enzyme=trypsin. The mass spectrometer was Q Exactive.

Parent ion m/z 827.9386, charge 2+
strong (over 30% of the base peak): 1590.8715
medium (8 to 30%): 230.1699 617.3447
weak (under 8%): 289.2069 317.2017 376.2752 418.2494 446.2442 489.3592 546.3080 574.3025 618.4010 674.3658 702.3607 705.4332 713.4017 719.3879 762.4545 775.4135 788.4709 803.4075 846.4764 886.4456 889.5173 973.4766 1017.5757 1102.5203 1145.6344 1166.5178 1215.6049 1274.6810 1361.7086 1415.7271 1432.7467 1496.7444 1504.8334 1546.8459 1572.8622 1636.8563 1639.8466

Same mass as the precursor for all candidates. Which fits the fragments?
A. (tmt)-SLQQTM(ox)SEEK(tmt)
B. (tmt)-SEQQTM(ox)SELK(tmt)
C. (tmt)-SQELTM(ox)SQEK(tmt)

Answer B: (tmt)-SEQQTM(ox)SELK(tmt). Match counts for b and y ions: 2 for A, 10 for B and 3 for C.

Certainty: near certain, 99%
Peak annotations: 230.1699 is intact tag | 289.2069 is a1 | 317.2017 is b1 | 376.2752 is y1 | 418.2494 is a2 | 446.2442 is b2 | 489.3592 is y2 | 546.3080 is a3 | 574.3025 is b3 | 618.4010 is y3 | 674.3658 is a4 | 702.3607 is b4 | 705.4332 is y4 | 775.4135 is a5 | 788.4709 is y5-CH4SO | 803.4075 is b5 | 886.4456 is b6-CH4SO | 889.5173 is y6-CH4SO | 973.4766 is b7-CH4SO | 1017.5757 is y7-CH4SO | 1102.5203 is b8-CH4SO | 1145.6344 is y8-CH4SO | 1166.5178 is b8 | 1215.6049 is b9-CH4SO | 1274.6810 is y9-CH4SO